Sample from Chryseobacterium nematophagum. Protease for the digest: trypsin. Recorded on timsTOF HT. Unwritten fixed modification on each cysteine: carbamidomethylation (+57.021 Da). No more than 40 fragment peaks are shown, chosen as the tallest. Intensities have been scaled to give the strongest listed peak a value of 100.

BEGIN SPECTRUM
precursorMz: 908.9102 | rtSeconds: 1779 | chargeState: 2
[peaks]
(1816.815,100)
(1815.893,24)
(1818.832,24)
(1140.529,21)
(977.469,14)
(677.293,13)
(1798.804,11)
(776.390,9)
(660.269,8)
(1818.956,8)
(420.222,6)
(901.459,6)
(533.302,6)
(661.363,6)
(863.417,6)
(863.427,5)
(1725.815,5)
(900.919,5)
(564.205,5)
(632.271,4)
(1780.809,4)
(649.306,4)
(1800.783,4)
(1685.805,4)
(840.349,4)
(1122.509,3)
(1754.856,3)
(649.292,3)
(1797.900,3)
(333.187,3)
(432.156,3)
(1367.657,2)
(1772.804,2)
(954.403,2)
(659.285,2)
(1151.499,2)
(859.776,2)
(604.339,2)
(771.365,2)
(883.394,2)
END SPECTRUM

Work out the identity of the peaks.
y3 (333.19); y4 (420.22); y5 (533.30); y6 (604.34); y7 (661.36); y8 (776.39); y9 (863.42); y10 (977.47); y11 (1140.53); y13 (1367.66); y15++ (771.37); y17 (1685.81); b6 (564.21); b7 (677.29); b8 (840.35); b9 (954.40); y11-H2O (1122.51); b5-H2O (432.16); b7-H2O (659.29); b7-NH3 (660.27); p (1816.82)

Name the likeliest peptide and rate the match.
1) MGSSSNIYNSDGALSGTR | 99%

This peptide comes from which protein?
Uncharacterized protein (D1632_06135, A0A3M7LCP1), residues 110 to 127.

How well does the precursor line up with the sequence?
The expected m/z is 908.9101, making the error +0.1 ppm.

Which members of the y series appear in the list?
y3, y4, y5, y6, y7, y8, y9, y10, y11, y13, y15 and y17.